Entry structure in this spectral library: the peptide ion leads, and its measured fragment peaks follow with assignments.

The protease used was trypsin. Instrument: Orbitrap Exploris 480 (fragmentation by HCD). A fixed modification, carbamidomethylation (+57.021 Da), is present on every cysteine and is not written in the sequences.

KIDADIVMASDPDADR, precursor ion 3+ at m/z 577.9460
102.0551 9
104.0528 33 imm(M)
120.0807 23
129.1022 25
130.0860 7
136.0758 7
143.1177 68
147.1127 20
157.1332 13
159.0767 9
171.1126 33
175.1189 11 y1
183.1126 15
185.1282 17
187.0715 14
201.1232 78
211.1082 12
218.1496 10
219.1485 10
229.1179 66
230.1137 13
233.1654 9
258.1092 10
260.1958 13
261.1592 7
286.1395 39
287.1349 20 y5++
315.1309 7
317.2188 8
324.1916 39
329.1836 7
340.1890 8 b3-NH3
342.2016 15
357.1732 11
361.1809 13 y3
395.2313 15
401.2223 16
428.2081 8
486.2922 79
543.2802 9 b5
560.2731 9
573.2627 63 y5
601.3163 15
617.3251 29
656.3623 31 b6
672.3577 44
688.2863 7 y6
718.4250 13
730.4098 55
743.3927 94
755.4286 38 b7
775.3217 22 y7
799.3329 11
801.4436 82
814.4299 100
817.3458 11
846.3595 20 y8
872.4822 32
886.4731 14 b8
907.4659 8
924.4825 7
927.5135 62
977.3907 12 y9
987.5097 50
Confidence: 99%

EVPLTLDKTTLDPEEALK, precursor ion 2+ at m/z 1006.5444
111.8394 9
111.8949 8
111.9506 6
129.1022 6 y1-H2O
130.0861 3 y1-NH3
147.1125 9 y1
183.1489 6 int(PL-CO)
201.1232 12 a2
211.1437 7 int(PL)
229.1179 8 b2
260.1966 8 y2
294.1813 5 int(PLT-H2O)
312.1914 10 int(PLT)
326.1706 4 b3
331.2338 8 y3
356.1453 4 int(PEE)
358.1591 3
405.1576 3
427.1768 4
457.2278 3
460.2757 6 y4
518.2435 3
519.2460 4
522.2920 4 b5-H2O
540.3030 15 b5
632.3262 4
635.3754 4 b6-H2O
668.3962 8 int(PLTLDK)
686.3714 58 y6
727.3764 4
760.3700 4
761.3719 12
762.8885 6
763.3942 7
769.4374 3
787.4202 7 y14++
801.3980 9 y7
860.4427 8
883.4838 5 y16-H2O++
883.9814 8 y16-NH3++
892.4889 81 y16++
892.9872 100 y16++ iso1
893.9756 5
914.4830 5 y8
942.0181 3 y17++
942.5209 5 y17++ iso1
983.5733 3
988.5317 4
989.5120 3
997.5412 25
999.0071 3
1015.5290 8 y9
1080.5883 3 b10-H2O
1098.6022 15 b10
1116.5787 16 y10
1211.6888 3 b11
1244.6704 9 y11
1308.7031 5 b12-H2O
1326.7141 20 b12
1359.6987 12 y12
1472.7874 7 y13
1573.8295 6 y14
1783.9843 3
1784.9666 5
Confidence: 99%

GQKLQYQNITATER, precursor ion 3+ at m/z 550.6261
101.0709 19 imm(Q)
102.0550 7 imm(E)
104.0528 25
110.0711 17
115.0865 9
120.0807 13
129.0656 9
129.1022 100
130.0863 15
130.0978 15
136.0756 40 imm(Y)
143.0816 8
145.0970 8
147.1127 36
169.0610 7 b2-NH3
173.0923 7
173.1283 23
175.1190 26 y1
186.0873 13 b2
189.0869 9
191.0845 10
200.1027 8
200.1390 10
201.1233 12
207.1126 21
219.0792 7
240.1337 7
244.1637 11
260.1962 10
271.1762 10
405.2112 9 y3
476.2468 27 y4
479.8007 19
486.2630 10
515.3205 13
533.3091 7 int(KLQY)
541.2519 7
541.7651 7
541.8279 7
542.2581 9
542.3172 7
555.3234 9 b5
577.2935 86 y5
651.3175 15
674.3846 7
690.3796 16 y6
732.8971 8 y12++
764.3679 7
766.3297 7
780.3528 11
787.4747 10
802.5067 19
804.4186 26 y7
840.3900 7
841.4835 15
857.3947 16
865.4077 8
881.4059 14
900.4851 14
929.3677 7
958.6013 10
960.4931 9 b8
968.4355 13
971.5940 15
Confidence: 99%

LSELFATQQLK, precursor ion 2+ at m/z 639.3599
101.0710 11 imm(Q)
102.0548 19 imm(E)
120.0808 21 imm(F)
129.1022 43 y1-H2O
130.0862 15 y1-NH3
136.0756 71
143.1178 54
147.1127 42 y1
157.1334 64
171.1126 53
173.1284 16 a2
183.1126 22 b2-H2O
185.1288 25
185.1644 40
201.1235 24 b2
204.1340 13
213.1592 14
215.1389 11
217.0813 11
230.0770 34
260.1968 18 y2
279.0972 16
312.1552 45 b3-H2O
330.1657 40 b3
343.1603 24
350.1344 18
390.1980 28
392.1813 15
426.7814 10
449.2009 14
467.7341 21
472.2773 9
505.2231 61
523.8182 12
532.3207 45
532.8214 100
576.2949 10
589.3657 14
604.2933 68
617.3624 30 y5
666.3914 11
688.3983 54 y6
717.3773 62
804.4438 18
818.4424 16 y7-NH3
830.4607 37
833.4947 12
835.4666 84 y7
837.4128 10
852.5547 9
865.4991 18
865.9877 17
918.5321 9
934.4620 81
945.4880 52
948.5516 36 y8
1004.4634 11
1017.5961 9
1063.6416 15
1064.6346 49
1077.5929 18 y9
1108.5520 57
1164.6221 21 y10
1179.5875 27
Confidence: 99%